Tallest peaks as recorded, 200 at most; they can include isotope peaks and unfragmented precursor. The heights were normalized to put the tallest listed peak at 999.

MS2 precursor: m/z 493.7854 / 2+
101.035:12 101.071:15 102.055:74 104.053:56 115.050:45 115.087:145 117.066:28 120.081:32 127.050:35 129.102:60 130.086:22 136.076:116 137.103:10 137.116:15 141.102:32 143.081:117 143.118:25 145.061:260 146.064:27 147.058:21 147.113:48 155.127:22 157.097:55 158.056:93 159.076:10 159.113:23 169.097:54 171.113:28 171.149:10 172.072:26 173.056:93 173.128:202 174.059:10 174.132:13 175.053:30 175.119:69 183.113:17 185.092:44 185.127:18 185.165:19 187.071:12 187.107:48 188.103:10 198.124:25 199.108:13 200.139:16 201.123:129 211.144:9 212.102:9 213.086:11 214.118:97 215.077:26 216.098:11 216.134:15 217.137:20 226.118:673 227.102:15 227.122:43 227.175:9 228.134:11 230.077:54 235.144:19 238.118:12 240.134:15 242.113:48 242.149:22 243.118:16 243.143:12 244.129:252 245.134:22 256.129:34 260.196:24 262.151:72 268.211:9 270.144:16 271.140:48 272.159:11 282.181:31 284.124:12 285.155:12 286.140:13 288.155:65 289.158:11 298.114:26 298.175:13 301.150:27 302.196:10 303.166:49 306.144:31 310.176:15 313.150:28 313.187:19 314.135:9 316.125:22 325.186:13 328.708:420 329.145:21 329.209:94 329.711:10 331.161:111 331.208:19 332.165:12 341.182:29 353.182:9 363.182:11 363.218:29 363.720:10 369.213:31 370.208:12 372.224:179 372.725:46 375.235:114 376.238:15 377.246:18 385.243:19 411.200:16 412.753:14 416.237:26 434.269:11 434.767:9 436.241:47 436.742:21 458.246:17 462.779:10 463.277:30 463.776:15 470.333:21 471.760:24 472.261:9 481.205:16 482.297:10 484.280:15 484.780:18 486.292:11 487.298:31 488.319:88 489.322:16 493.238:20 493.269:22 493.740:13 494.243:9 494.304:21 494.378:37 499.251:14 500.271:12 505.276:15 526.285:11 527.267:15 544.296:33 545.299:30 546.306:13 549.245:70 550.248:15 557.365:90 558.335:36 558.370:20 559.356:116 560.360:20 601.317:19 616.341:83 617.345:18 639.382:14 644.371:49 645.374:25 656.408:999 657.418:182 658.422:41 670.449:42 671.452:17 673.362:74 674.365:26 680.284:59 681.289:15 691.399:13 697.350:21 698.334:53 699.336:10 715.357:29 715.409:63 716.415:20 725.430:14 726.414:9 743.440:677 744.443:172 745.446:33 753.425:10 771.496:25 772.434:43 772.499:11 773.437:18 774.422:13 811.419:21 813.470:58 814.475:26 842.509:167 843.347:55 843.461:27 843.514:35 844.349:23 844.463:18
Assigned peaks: 117.066: a1, 141.102: int(PA-CO), 145.061: b1, 146.064: b1+i, 157.097: int(SP-CO), 159.113: int(VS-CO), 169.097: int(PA), 173.128: int(IS-CO), 174.132: int(IS-CO)+i, 175.119: y1, 183.113: int(IS-H2O), 185.092: int(SP), 185.127: int(AL), 187.107: int(VS), 201.123: int(IS), 216.134: a2, 226.118: b2-H2O, 227.122: b2-H2O+i, 227.175: int(LI), 238.118: int(SPA-H2O), 244.129: b2, 245.134: b2+i, 256.129: int(SPA), 262.151: y2, 282.181: int(PAL), 303.166: a3, 313.150: b3-H2O, 328.708: y6²⁺, 329.209: y6²⁺+i, 329.711: y6²⁺+2i, 331.161: b3, 332.165: b3+i, 363.218: y7-H2O²⁺, 363.720: y7-H2O²⁺+i, 369.213: int(SPAL), 372.224: y7²⁺, 372.725: y7²⁺+i, 375.235: y3, 376.238: y3+i, 385.243: int(ALIS), 412.753: y8-H2O²⁺, 482.297: int(PALIS), 484.780: parent-H2O²⁺, 488.319: y4, 489.322: y4+i, 499.251: b5, 559.356: y5, 560.360: y5+i, 639.382: y6-NH3, 656.408: y6, 726.414: y7-NH3, 743.440: y7, 744.443: y7+i, 745.446: y7+2i, 842.509: y8, 843.514: y8+i
Top hit: [+43.0058]-TVSPALISR (confidence 99%)
Modified residues: carbamylation on the N-terminus | Elemental formula: C42H75N13O14 | Monoisotopic mass: 985.5556 Da | Observed mass: 985.556 Da | Order not fixed by the main ion series: none

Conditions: The biological source of the sample is Homo sapiens. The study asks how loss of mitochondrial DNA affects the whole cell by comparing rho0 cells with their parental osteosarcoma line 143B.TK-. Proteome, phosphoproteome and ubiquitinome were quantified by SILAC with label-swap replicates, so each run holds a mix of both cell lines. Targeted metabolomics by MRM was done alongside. Conditions of this sample: material: cells; strain: 143B.TK- and its rho0 derivative (mixed); method: SILAC labelling, Q Exactive; silac mix: rho0 cells versus parental 143B.TK- cells. The digesting enzyme was trypsin. Fragmentation was carried out by HCD.